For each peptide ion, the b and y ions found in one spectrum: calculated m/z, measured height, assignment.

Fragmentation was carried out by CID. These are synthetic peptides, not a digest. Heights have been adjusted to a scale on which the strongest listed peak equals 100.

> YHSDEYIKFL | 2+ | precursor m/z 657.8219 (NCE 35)
279.170, 38 y2
301.130, 65 b2
342.210, 3 y5^2
388.162, 6 b3
398.151, 10 b6^2
407.265, 35 y3
454.693, 6 b7^2
464.245, 3 y7^2
503.188, 13 b4
507.761, 6 y8^2
518.740, 7 b8^2
520.349, 8 y4
576.290, 23 y9^2
592.275, 100 b9^2
632.231, 10 b5
683.413, 7 y5
795.294, 15 b6
812.455, 11 y6
908.378, 83 b7
927.482, 7 y7
1014.514, 70 y8
1036.473, 66 b8

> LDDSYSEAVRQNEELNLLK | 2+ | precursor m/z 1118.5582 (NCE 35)
373.281, 4 y3
431.177, 1 b4
487.324, 7 y4
594.241, 3 b5
600.408, 14 y5
628.852, 1 y10^2
678.386, 1 y11^2
681.273, 1 b6
689.815, 2 b12^2
713.904, 4 y12^2
729.451, 9 y6
754.337, 4 b13^2
810.315, 6 b7
818.858, 7 b14^2
821.942, 4 y14^2
858.493, 8 y7
875.400, 6 b15^2
881.352, 2 b8
903.473, 5 y15^2
932.421, 15 b16^2
946.989, 78 y16^2
972.536, 10 y8
980.421, 16 b9
988.963, 47 b17^2
1004.503, 100 y17^2
1045.505, 6 b18^2
1062.016, 2 y18^2
1100.595, 10 y9
1136.522, 10 b10
1256.696, 13 y10
1264.580, 10 b11
1355.764, 7 y11
1378.623, 8 b12
1426.801, 11 y12
1507.666, 17 b13
1555.844, 2 y13
1636.708, 16 b14
1642.876, 3 y14
1749.793, 13 b15
1863.836, 7 b16
1976.920, 8 b17

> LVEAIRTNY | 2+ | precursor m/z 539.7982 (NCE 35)
182.081, 6 y1
213.160, 35 b2
296.124, 3 y2
342.202, 11 b3
392.240, 1 b7^2
397.172, 8 y3
413.239, 17 b4
433.722, 10 y7^2
449.261, 26 b8^2
483.256, 4 y8^2
526.324, 15 b5
553.273, 34 y4
666.357, 26 y5
682.425, 11 b6
737.394, 30 y6
783.472, 6 b7
866.437, 100 y7
897.515, 11 b8
965.505, 2 y8

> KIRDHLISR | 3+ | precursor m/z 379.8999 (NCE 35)
175.119, 20 y1
199.647, 7 b3^2
244.663, 20 y4^2
257.161, 27 b4^2
262.151, 33 y2
313.193, 67 y5^2
325.690, 27 b5^2
370.706, 20 y6^2
375.235, 93 y3
438.774, 33 b7^2
448.757, 20 y7^2
482.290, 7 b8^2
488.319, 40 y4
505.299, 100 y8^2
513.314, 33 b4
625.378, 27 y5

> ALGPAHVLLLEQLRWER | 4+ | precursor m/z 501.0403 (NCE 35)
185.128, 3 b2
485.621, 2 y11^3
587.337, 4 y14^3
606.344, 100 y15^3
644.039, 3 y16^3

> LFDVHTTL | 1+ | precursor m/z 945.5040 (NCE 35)
334.197, 2 y3
376.187, 3 b3
471.256, 28 y4
475.255, 2 b4
570.325, 18 y5
612.314, 55 b5
685.352, 16 y6
713.362, 100 b6
814.409, 60 b7
832.420, 4 y7

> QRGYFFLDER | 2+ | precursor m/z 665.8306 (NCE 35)
285.167, 3 b2
304.162, 62 y2
419.188, 3 y3
456.740, 1 b7^2
505.252, 2 b4
514.253, 1 b8^2
523.751, 1 y8^2
532.273, 5 y4
578.775, 2 b9^2
601.801, 5 y9^2
652.320, 5 b5
679.341, 6 y5
799.389, 3 b6
826.409, 6 y6
912.473, 6 b7
989.473, 3 y7
1027.500, 100 b8
1046.494, 16 y8
1156.542, 17 b9

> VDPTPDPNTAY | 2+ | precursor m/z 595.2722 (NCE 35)
182.081, 24 y1
253.118, 15 y2
354.166, 5 y3
413.203, 1 b4
468.209, 10 y4
722.336, 20 b7
836.378, 11 b8
937.426, 23 b9
1008.463, 100 b10

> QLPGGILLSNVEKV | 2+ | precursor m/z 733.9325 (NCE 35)
242.150, 4 b2
246.181, 2 y2
375.224, 2 y3
474.292, 1 y4
566.330, 2 b6
588.335, 3 y5
613.361, 100 y12^2
669.903, 1 y13^2
675.367, 14 y6
679.414, 2 b7
788.451, 8 y7
792.498, 3 b8
901.535, 15 y8
1014.619, 1 y9
1071.641, 1 y10
1092.641, 2 b11
1128.662, 2 y11
1221.684, 4 b12
1225.715, 38 y12

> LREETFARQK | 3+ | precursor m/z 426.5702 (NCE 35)
147.113, 4 y1
216.140, 1 y3^2
251.658, 9 y4^2
264.642, 2 b4^2
270.192, 5 b2
275.171, 2 y2
315.166, 10 b5^2
325.193, 24 y5^2
375.716, 50 y6^2
388.701, 14 b6^2
399.235, 12 b3
431.272, 11 y3
440.238, 5 y7^2
502.310, 100 y4
504.759, 7 y8^2
528.278, 46 b4
566.299, 71 b9^2
582.810, 3 y9^2
629.325, 50 b5
649.378, 25 y5
750.426, 2 y6
776.394, 7 b6
847.431, 1 b7

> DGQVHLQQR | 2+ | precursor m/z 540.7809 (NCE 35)
173.056, 1 b2
175.119, 2 y1
301.114, 14 b3
303.178, 5 y2
341.193, 13 y5^2
390.727, 9 y6^2
400.183, 5 b4
431.236, 19 y3
454.757, 3 y7^2
483.267, 100 y8^2
544.320, 5 y4
650.326, 11 b6
681.379, 47 y5
778.384, 4 b7
780.448, 13 y6
906.443, 3 b8